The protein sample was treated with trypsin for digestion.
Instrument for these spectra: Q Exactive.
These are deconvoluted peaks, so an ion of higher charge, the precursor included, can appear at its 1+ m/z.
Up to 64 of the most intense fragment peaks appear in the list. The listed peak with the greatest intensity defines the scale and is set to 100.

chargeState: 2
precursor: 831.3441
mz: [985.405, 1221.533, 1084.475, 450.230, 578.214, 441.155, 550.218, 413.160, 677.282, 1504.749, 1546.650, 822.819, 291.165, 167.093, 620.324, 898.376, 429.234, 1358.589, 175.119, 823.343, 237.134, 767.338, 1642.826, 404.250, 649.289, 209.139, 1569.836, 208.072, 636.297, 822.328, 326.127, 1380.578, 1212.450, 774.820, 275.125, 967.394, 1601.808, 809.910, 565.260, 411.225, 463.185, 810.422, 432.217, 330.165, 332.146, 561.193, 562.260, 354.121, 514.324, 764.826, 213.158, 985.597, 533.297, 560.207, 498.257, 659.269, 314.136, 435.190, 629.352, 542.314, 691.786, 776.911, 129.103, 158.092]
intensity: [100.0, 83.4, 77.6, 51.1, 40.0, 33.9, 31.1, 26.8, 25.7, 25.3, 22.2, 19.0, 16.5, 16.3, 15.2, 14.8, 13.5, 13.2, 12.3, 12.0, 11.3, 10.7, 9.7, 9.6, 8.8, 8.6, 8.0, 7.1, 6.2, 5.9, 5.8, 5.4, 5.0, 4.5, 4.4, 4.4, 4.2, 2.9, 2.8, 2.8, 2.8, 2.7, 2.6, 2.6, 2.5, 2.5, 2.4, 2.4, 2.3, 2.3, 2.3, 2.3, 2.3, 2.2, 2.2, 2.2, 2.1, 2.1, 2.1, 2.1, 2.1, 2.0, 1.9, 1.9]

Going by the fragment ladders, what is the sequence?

Precursor (2+) at m/z 831.3441: neutral mass 1660.674 Da.

The y ions, taken from the C-terminus, build up from water plus a proton (19.018):
y1 175.119: +156.101 = R
y? 450.230: +275.111 = possibly F + Q, or K + M(+15.99), or M(+15.99) + Q
y? 565.260: +115.030 = D
y? 636.297: +71.037 = A
y? 767.338: +131.041 = M
y? 898.376: +131.038 = M
y? 985.405: +87.029 = S
y? 1084.475: +99.070 = V
y? 1221.533: +137.058 = H
y? 1358.589: +137.056 = H
y? 1546.650: +188.061 = possibly G + M, or S + T
From: last y ion; to: whole peptide (MH+); difference: 115.03 = D

The b ladder begins at 1.007 (a proton) and is read from the N-terminus:
b? 441.155: +440.148 = a gap, left open
b? 578.214: +137.059 = H
b? 677.282: +99.068 = V
b? 1212.450: +535.168 = a gap, left open

What the steps support is D(188.061 Da)HHVSMMAD(275.111 Da)R; they leave the rest open.

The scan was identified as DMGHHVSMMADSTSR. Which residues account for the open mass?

MG weighs 188.062, for the gap of 188.061.
STS weighs 275.112, for the gap of 275.111.
Peptide mass: 1660.676 Da (calculated).

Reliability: 99%
Identified fragments: 158.092 y1-NH3, 175.119 y1, 209.139 internal-HV-CO, 237.134 internal-HV, 275.125 internal-HH, 326.127 internal-MGH, 332.146 internal-GHH, 413.160 a4, 432.217 y4-H2O, 441.155 b4, 450.230 y4, 463.185 internal-MGHH, 550.218 a5, 560.207 b5-H2O, 565.260 y5, 578.214 b5, 636.297 y6, 649.289 a6, 659.269 b6-H2O, 677.282 b6, 764.826 y14-H2O 2+, 767.338 y7, 898.376 y8, 967.394 y9-H2O, 985.405 y9, 1084.475 y10, 1212.450 b11, 1221.533 y11, 1358.589 y12, 1546.650 y14